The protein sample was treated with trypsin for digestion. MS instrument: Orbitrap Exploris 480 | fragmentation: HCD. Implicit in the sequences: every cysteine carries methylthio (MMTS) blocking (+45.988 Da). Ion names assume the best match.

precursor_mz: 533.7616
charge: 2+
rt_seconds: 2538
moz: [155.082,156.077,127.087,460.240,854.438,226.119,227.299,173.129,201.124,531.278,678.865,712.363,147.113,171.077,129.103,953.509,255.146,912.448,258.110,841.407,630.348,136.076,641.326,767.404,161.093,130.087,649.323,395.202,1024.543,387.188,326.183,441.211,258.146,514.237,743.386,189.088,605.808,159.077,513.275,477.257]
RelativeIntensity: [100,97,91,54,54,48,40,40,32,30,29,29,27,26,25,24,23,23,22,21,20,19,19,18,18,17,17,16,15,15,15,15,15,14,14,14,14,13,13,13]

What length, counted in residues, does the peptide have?
Its length is 11 residues.

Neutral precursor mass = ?
By the relation M = (m/z − 1.00728) × 2, M is 1065.509 Da.

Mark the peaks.
y1 +H (156.077) | y2 +V (255.146) | y3 +A (326.183) | y4 +D (441.211) | y6 +TV (641.326) | y7 +A (712.363) | y8 +E (841.407) | y9 +A (912.448) | b2 +GP (155.082) | b3 +A (226.119) | a2 (127.087) | internal-TV-CO (173.129) | internal-TV (201.124) | internal-ATVD (387.188)

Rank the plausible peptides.
GPAEATVDAVH
ID confidence: very high

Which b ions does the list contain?
b2 and b3.

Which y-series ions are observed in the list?
y1, y2, y3, y4, y6, y7, y8 and y9.

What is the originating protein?
Phragmoplastin DRP1C (DRP1C, Q8LF21), residues 421 to 431.